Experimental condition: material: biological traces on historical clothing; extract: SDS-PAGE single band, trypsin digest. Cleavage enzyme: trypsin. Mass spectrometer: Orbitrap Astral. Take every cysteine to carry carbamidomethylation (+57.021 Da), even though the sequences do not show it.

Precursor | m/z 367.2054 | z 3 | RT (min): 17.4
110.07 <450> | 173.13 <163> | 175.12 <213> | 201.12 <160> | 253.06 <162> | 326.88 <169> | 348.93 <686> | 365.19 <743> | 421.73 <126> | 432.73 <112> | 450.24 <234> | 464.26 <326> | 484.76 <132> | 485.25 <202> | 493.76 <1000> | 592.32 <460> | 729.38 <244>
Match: LSGLHQAFAR (confidence 0.99)
Modifications: none; Calculated mass: 1098.5934 Da; Error: +0.9 ppm; Backbone bonds with an ion: 7 of 9; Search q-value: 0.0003; Residues whose order the peaks leave open: A7-A9
Fragment assignments: y1 at 175.12, y4 at 464.26, y5 at 592.32, y6 at 729.38, y6(2+) at 365.19, y7(2+) at 421.73, y8(2+) at 450.24, y9(2+) at 493.76, b2 at 201.12, y9-H2O(2+) at 484.76, y9-NH3(2+) at 485.25, a2 at 173.13, immonium H at 110.07